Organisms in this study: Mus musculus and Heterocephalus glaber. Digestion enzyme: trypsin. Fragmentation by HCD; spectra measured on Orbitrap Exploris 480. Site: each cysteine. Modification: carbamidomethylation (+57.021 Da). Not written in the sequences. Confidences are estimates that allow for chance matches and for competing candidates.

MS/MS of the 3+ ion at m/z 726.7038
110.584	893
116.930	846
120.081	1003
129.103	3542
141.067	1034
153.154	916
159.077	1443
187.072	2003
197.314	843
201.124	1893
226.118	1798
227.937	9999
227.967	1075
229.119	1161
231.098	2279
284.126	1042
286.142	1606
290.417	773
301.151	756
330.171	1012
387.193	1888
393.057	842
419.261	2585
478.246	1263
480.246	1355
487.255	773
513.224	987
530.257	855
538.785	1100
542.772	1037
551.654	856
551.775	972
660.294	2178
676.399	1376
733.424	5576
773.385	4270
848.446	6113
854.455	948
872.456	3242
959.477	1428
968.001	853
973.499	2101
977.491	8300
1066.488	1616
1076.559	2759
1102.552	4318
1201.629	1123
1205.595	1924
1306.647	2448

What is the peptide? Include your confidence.
DKGPDFLVTEVEN(deam)GGSLGSKK [confident, 98%]

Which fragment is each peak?
| m/z | ion |
|---|---|
| 120.08 | Imm-F |
| 129.10 | y1-18 |
| 201.12 | internal VT |
| 226.12 | b2-18 |
| 229.12 | internal EV |
| 231.10 | internal TE |
| 284.13 | b3-17 |
| 301.15 | b3 |
| 387.19 | b7(2+) |
| 419.26 | y4 |
| 478.25 | b9-18(2+) |
| 480.25 | y10-18(2+) |
| 487.26 | b9(2+) |
| 513.22 | b5 |
| 538.79 | y11(2+) |
| 542.77 | b10-18(2+) |
| 551.78 | b10(2+) |
| 660.29 | b6 |
| 676.40 | y7 |
| 733.42 | y8 |
| 773.39 | b7 |
| 848.45 | y9 |
| 854.46 | b8-18 |
| 872.46 | b8 |
| 959.48 | y10-18 |
| 968.00 | y19(2+) |
| 973.50 | b9 |
| 977.49 | y10 |
| 1076.56 | y11 |
| 1102.55 | b10 |
| 1201.63 | b11 |
| 1205.60 | y12 |
| 1306.65 | y13 |